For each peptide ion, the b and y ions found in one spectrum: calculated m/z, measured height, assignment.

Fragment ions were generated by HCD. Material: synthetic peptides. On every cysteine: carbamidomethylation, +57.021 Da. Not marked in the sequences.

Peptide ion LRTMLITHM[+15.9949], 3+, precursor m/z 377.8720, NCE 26
166.053	5	y1
251.644	3	b4++
259.126	8	y4++
270.192	11	b2
303.112	35	y2
315.668	1	y5++
371.240	22	b3
404.160	78	y3
502.281	100	b4
509.762	4	y8++
517.244	67	y4
615.365	78	b5
630.328	18	y5
728.449	1	b6

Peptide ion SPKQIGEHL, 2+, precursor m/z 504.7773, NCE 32
132.102	23	y1
185.092	45	b2
269.161	92	y2
313.187	25	b3
398.203	10	y3
412.735	75	y7++
439.230	64	b8++
441.246	36	b4
455.225	66	y4
461.261	100	y8++
554.330	15	b5
568.309	69	y5
611.351	6	b6
696.367	47	y6
740.394	51	b7
824.462	66	y7
877.453	5	b8
921.515	5	y8

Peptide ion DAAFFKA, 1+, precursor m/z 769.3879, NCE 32
187.071	21	b2
218.150	29	y2
258.108	100	b3
365.218	25	y3
405.177	40	b4
512.287	10	y4
552.245	7	b5
583.324	4	y5
654.361	4	y6

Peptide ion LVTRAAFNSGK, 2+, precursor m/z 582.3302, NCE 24
147.113	61	y1
204.134	53	y2
213.160	28	b2
291.166	67	y3
405.209	29	y4
470.309	17	b4
476.254	14	y9++
552.278	36	y5
612.383	43	b6
623.315	11	y6
759.451	58	b7
873.494	98	b8
951.501	39	y9
960.526	90	b9
1017.548	100	b10

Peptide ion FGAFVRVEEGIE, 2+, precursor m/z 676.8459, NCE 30
148.060	73	y1
205.097	31	b2
261.145	14	y2
276.134	20	b3
318.166	2	y3
423.203	4	b4
447.209	4	y4
453.745	2	b8++
518.267	4	b9++
522.271	3	b5
546.777	18	b10++
603.312	2	y11++
678.372	9	b6
777.441	5	b7
831.421	13	y7
906.483	16	b8
930.489	19	y8
1035.526	22	b9
1077.557	21	y9
1092.547	100	b10
1148.595	8	y10
1205.616	38	y11

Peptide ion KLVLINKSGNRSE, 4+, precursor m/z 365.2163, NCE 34
148.060	10	y1
235.092	3	y2
242.186	11	b2
341.255	47	b3
389.196	21	y7++
391.194	5	y3
446.218	42	y8++
454.339	48	b4
502.760	13	y9++
505.237	4	y4
559.302	3	y10++
562.258	36	y5
649.290	100	y6
777.385	13	y7
891.428	6	y8

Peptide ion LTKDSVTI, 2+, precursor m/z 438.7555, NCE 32
132.102	100	y1
215.139	34	b2
233.150	99	y2
322.684	1	b6++
343.234	3	b3
373.208	8	b7++
458.261	18	b4
545.293	16	b5
644.361	38	b6
662.372	29	y6
745.409	23	b7
763.420	28	y7

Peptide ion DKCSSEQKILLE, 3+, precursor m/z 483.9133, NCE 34
148.060	100	y1
244.129	9	b2
261.145	10	y2
404.160	5	b3
482.214	2	b8++
491.192	3	b4
538.756	13	b9++
578.224	1	b5
595.298	6	b10++
615.408	2	y5
707.266	2	b6
835.325	3	b7
963.420	2	b8
1076.504	1	b9

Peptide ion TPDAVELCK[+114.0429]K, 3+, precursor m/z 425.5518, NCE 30
147.113	18	y1
199.108	23	b2
314.135	31	b3
331.686	6	y4++
385.172	90	b4
389.251	42	y2
484.240	74	b5
549.281	100	y3
587.300	6	y9++
662.365	51	y4
726.367	5	b7
791.408	29	y5
890.476	7	y6
961.514	6	y7
1076.541	5	y8

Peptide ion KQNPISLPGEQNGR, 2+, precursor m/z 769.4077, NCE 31
175.119	4	y1
232.140	2	y2
257.161	8	b2
346.183	2	y3
371.204	21	b3
379.183	1	y7++
468.257	2	b4
474.242	7	y4
581.341	6	b5
584.309	6	y11++
603.284	1	y5
641.331	3	y12++
660.306	4	y6
668.373	4	b6
705.360	3	y13++
757.359	100	y7
781.457	17	b7
870.443	19	y8
957.475	42	y9
1070.559	8	y10
1167.612	78	y11
1281.655	41	y12
1409.713	6	y13

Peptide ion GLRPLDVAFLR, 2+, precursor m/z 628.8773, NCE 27
171.113	8	b2
175.119	33	y1
288.203	3	y2
327.214	52	b3
376.227	2	b7++
411.745	3	b8++
435.271	3	y3
465.774	10	y8++
485.279	5	b9++
506.309	4	y4
537.351	2	b5
541.821	2	b10++
543.825	5	y9++
605.377	100	y5
652.378	100	b6
720.404	5	y6
751.446	3	b7
822.483	11	b8
833.488	2	y7
930.541	56	y8
969.552	17	b9
1082.636	16	b10

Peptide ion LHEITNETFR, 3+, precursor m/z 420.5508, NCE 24
161.597	1	y2++
175.119	21	y1
212.121	5	y3++
251.150	34	b2
297.666	15	b5++
322.187	100	y2
333.664	3	y5++
354.687	3	b6++
380.193	47	b3
419.209	4	b7++
423.235	91	y3
469.733	2	b8++
493.277	48	b4
552.278	43	y4
594.325	17	b5
666.321	22	y5
708.367	19	b6
837.410	6	b7